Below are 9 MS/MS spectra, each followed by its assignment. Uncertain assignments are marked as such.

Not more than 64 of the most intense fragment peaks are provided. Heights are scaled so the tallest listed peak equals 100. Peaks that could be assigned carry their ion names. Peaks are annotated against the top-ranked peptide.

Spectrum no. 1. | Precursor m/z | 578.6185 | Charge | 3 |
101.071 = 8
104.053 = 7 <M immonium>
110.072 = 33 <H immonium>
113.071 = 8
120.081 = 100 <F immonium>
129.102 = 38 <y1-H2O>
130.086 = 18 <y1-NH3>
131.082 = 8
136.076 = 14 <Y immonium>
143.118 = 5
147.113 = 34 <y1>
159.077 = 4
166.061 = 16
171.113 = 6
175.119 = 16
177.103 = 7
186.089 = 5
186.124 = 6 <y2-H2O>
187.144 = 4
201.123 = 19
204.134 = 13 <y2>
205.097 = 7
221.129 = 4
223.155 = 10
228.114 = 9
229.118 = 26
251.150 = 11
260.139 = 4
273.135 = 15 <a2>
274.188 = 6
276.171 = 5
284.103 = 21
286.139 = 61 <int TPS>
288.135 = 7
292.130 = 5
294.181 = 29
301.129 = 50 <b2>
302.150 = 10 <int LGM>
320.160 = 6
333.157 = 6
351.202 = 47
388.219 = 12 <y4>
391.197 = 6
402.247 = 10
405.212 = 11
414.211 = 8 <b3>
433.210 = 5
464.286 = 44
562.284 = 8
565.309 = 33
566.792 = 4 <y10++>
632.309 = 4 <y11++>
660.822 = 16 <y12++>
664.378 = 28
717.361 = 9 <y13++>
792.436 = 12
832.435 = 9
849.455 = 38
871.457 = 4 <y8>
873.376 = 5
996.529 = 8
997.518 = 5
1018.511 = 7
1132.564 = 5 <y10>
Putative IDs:
1. YHLGMNFERPTPSGK (0.99)
PTMs: none; Calculated mass: 1732.8355 Da; Share of listed intensity explained: 46%; Bonds covered: 8 of 14; Precursor neutral mass: 1732.834 Da; Order taken from the database: Y1-H2, N6-F7, E8-T11, P12-S13

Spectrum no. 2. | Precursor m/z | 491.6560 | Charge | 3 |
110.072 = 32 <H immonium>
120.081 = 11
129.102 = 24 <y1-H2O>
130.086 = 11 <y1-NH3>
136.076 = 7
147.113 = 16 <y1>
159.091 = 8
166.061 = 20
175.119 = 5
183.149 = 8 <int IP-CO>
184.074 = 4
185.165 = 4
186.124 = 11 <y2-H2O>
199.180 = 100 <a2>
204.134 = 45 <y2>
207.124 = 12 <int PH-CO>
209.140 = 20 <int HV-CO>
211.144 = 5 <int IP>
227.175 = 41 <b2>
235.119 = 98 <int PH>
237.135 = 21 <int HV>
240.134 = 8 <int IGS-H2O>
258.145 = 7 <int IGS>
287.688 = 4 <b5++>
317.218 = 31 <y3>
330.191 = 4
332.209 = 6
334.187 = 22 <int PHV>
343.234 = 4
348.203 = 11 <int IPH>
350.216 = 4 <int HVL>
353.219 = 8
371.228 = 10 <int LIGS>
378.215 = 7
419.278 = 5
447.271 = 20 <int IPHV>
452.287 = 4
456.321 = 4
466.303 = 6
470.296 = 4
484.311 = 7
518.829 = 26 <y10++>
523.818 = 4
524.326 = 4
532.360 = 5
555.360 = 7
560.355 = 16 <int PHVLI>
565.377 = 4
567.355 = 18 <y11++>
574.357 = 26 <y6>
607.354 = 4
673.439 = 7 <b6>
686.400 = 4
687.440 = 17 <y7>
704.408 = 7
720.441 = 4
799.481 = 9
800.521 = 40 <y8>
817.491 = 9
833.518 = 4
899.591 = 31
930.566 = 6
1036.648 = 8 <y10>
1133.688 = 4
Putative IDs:
1. LLIPHVLIGSIIGK (0.99)
PTMs: none; Calculated mass: 1471.9490 Da; Share of listed intensity explained: 77%; Bonds covered: 10 of 13; Precursor neutral mass: 1471.946 Da; Order taken from the database: G9-I11

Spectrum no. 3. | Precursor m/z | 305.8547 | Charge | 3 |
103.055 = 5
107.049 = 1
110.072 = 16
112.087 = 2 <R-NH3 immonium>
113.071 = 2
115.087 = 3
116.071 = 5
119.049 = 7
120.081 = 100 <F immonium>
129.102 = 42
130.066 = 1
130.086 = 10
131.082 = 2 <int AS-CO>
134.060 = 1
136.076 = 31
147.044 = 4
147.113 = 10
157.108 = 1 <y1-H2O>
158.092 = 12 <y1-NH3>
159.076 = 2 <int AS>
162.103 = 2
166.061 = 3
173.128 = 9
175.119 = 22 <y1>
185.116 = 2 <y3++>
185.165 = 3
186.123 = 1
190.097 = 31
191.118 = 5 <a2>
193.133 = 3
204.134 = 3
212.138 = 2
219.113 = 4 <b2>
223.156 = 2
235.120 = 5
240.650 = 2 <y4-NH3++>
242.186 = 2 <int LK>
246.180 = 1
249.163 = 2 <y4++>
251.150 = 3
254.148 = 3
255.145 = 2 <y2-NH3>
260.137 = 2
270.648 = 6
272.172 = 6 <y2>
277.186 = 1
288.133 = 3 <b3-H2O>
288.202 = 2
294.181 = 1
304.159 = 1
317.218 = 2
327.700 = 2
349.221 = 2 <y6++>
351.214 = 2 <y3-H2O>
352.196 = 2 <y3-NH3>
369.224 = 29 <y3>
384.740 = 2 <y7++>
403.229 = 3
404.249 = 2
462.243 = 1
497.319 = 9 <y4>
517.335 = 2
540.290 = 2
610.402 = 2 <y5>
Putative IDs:
1. FASLKPPR (0.90)
PTMs: none; Calculated mass: 914.5338 Da; Share of listed intensity explained: 48%; Bonds covered: 7 of 7; Precursor neutral mass: 914.542 Da; Order taken from the database: none

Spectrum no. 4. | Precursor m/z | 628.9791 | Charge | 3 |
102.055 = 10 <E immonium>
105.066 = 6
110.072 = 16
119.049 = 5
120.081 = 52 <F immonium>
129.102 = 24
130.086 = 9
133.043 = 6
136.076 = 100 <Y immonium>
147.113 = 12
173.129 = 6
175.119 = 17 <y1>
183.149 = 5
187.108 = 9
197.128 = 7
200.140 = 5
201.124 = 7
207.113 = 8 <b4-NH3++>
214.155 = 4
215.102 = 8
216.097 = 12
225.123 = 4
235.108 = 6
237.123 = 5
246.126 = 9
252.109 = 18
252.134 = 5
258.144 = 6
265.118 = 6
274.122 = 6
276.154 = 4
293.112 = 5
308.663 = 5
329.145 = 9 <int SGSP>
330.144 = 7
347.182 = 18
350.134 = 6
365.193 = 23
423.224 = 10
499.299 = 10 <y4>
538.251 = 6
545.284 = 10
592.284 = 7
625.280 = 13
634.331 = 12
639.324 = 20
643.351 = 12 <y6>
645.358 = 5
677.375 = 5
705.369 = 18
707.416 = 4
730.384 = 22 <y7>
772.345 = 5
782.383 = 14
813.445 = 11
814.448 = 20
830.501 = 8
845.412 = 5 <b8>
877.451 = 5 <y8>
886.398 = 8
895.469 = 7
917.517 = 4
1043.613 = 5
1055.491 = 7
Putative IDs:
1. KFGPETANYFSGSPLNR (0.90)
PTMs: none; Calculated mass: 1883.9166 Da; Share of listed intensity explained: 35%; Bonds covered: 6 of 16; Precursor neutral mass: 1883.915 Da; Order taken from the database: K1-N8, G12-S13, P14-N16

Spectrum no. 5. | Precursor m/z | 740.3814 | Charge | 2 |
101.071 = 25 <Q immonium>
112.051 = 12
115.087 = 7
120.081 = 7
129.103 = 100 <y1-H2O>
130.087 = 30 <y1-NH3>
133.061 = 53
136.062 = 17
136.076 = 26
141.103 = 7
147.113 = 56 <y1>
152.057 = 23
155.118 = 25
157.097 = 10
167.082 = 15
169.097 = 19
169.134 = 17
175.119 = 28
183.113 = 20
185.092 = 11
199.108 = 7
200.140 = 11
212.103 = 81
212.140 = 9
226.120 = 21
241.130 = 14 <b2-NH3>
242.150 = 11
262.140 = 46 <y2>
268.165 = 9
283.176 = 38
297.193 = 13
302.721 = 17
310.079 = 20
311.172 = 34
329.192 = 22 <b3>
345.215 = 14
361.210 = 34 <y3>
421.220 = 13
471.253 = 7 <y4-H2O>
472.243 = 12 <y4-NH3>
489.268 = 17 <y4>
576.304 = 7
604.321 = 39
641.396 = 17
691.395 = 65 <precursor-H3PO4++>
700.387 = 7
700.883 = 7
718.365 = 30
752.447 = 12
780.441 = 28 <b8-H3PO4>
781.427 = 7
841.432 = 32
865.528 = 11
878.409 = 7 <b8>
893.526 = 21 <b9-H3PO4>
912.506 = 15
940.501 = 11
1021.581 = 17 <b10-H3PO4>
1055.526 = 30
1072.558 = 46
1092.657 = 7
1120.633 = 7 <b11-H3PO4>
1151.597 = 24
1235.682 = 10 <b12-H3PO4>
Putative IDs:
1. TRAPS(ph)VSVIQVDK (0.60)
2. TRAPSVS(ph)VIQVDK (0.40)
Precursor neutral mass: 1478.748 Da

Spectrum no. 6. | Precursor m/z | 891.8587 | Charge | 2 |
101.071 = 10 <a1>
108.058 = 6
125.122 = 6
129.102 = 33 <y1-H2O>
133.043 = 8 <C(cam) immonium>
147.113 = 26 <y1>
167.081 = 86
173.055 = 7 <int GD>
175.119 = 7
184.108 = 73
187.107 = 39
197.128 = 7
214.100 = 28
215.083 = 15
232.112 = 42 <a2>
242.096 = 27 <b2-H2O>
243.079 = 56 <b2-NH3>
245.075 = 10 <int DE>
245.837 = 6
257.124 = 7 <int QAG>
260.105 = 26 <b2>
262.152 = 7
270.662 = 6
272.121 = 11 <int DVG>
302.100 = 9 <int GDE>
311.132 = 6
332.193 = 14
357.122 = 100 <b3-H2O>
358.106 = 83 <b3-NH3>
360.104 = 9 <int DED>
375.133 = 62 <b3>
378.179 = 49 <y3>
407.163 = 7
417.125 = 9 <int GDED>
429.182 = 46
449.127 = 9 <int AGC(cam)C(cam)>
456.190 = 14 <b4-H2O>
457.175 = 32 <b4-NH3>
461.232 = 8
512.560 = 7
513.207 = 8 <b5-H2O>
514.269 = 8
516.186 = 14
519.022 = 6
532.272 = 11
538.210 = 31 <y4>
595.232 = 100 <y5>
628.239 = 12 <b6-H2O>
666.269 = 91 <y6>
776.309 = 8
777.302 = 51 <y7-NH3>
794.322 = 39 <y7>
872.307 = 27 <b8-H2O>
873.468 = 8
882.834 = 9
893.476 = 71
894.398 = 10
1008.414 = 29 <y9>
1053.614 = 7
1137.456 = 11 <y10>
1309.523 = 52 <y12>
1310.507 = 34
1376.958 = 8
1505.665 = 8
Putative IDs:
1. QMDVGDEDVQAGC(cam)C(cam)AK (0.99)
PTMs: carbamidomethylation on C13 and carbamidomethylation on C14; Calculated mass: 1781.7019 Da; Share of listed intensity explained: 65%; Bonds covered: 11 of 15; Precursor neutral mass: 1781.703 Da; Order taken from the database: Q1-M2, G5-D6, D8-V9, C14-A15

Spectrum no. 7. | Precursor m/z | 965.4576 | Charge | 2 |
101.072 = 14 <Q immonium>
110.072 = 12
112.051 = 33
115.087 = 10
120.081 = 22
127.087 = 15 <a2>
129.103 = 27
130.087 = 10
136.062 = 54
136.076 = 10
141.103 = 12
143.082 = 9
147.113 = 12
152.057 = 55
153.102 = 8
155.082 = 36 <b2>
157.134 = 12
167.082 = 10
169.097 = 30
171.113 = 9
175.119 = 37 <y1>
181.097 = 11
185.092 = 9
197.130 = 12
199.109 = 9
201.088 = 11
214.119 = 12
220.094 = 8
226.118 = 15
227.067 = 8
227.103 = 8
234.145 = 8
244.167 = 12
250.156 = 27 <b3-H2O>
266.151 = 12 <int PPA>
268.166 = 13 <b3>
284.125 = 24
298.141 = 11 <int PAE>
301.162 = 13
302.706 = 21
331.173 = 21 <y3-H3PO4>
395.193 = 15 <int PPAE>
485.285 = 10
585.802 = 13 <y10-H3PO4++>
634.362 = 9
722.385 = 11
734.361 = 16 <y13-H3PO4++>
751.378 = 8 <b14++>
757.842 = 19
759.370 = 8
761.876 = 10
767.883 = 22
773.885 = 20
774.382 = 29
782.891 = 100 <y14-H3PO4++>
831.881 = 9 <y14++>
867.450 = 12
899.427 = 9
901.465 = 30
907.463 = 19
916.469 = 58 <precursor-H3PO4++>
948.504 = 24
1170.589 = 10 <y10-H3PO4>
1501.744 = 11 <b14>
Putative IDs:
1. GPLPPAEPTEQIRDSS(ph)R (0.60)
2. GPLPPAEPTEQIRDS(ph)SR (0.30)
Precursor neutral mass: 1928.901 Da

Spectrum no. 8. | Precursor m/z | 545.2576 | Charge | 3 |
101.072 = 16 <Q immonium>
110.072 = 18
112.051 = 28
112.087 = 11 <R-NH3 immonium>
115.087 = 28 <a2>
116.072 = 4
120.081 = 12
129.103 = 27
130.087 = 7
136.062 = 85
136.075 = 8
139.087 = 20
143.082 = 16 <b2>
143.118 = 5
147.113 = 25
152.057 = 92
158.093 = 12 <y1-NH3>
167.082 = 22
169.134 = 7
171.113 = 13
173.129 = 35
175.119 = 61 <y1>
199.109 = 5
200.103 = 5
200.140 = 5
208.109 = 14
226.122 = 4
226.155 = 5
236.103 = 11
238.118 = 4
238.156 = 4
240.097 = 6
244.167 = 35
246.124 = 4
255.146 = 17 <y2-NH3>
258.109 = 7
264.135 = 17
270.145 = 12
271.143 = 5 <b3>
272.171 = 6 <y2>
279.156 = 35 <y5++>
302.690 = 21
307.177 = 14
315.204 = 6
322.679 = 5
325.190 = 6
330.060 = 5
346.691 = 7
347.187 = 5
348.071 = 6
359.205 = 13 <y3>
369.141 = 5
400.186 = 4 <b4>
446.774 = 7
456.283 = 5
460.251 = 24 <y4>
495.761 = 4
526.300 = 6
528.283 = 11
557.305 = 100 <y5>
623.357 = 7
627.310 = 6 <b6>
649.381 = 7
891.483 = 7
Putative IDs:
1. AAQEQVSS(ph)PVPTSPR (0.70)
2. AAQEQVS(ph)SPVPTSPR (0.30)
Precursor neutral mass: 1632.751 Da

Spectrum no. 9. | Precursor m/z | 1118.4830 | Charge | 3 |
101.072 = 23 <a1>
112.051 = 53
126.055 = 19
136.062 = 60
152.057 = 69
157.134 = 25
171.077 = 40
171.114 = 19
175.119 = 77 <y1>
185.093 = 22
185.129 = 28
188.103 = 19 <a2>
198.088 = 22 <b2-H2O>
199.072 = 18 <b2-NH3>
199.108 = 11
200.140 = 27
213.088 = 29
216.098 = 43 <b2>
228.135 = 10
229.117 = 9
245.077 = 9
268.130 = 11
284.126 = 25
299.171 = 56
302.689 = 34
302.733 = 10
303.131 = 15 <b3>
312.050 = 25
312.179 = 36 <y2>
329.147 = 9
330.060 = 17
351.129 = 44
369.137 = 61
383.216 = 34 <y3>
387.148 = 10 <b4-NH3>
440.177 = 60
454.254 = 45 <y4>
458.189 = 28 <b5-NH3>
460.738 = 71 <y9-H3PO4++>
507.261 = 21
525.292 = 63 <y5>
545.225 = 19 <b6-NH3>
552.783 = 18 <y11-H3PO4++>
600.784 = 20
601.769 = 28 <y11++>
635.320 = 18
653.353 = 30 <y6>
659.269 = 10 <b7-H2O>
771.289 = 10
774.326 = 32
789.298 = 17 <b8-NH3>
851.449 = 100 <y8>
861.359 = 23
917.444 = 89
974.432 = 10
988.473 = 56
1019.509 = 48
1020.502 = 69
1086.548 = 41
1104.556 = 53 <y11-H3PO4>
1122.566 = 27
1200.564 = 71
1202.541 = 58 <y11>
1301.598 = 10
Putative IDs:
1. QSSTASDESVEAVSPTSSAGGTDPSS(ph)PTQAAAHR (0.80)
2. QSSTASDESVEAVSPTSSAGGTDPS(ph)SPTQAAAHR (0.10)
Precursor neutral mass: 3352.427 Da

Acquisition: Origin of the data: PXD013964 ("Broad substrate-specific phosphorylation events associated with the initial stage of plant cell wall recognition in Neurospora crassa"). Taxonomy: Neurospora crassa. Digested with trypsin. Measured on Q Exactive.